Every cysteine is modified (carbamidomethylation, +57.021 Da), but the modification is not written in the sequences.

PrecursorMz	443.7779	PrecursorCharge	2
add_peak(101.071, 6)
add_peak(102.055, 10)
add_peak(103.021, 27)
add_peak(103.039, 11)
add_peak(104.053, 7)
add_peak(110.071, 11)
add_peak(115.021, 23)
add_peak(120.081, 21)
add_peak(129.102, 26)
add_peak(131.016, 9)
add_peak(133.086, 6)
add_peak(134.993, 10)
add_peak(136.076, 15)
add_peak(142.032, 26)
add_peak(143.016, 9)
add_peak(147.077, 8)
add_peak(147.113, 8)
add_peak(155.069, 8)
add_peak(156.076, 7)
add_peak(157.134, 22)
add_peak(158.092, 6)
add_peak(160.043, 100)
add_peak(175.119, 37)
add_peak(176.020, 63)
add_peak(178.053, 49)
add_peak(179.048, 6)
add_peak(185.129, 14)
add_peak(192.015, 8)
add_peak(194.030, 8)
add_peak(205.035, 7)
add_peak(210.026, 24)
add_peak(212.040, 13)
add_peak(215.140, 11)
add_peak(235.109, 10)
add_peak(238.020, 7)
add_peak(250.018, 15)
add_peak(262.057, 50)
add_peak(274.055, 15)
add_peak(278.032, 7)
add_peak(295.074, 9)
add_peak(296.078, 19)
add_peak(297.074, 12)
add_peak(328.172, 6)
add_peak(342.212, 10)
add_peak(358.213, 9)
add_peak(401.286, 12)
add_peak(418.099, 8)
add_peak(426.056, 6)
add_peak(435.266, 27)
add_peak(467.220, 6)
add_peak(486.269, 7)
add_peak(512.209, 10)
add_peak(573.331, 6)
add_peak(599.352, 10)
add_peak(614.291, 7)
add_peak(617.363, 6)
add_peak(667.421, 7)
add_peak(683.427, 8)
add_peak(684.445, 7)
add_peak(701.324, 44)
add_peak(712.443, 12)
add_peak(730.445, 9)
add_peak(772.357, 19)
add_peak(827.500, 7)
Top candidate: RLSELLR
Confidence in the match: more likely than not
Measured neutral mass: 885.541 Da
Peaks accounted for:
175.119  y1
435.266  p-NH3++
401.286  y3
712.443  b6
102.055  immonium E
599.352  b5
730.445  y6
486.269  b4
684.445  a6
158.092  y1-NH3
617.363  y5

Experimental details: The sample was sourced from Homo sapiens. Experimental condition: genotype: PCSK1 and PCSK2 double knockout. Digestion of the proteins employed trypsin. The instrument used was Orbitrap Exploris 480.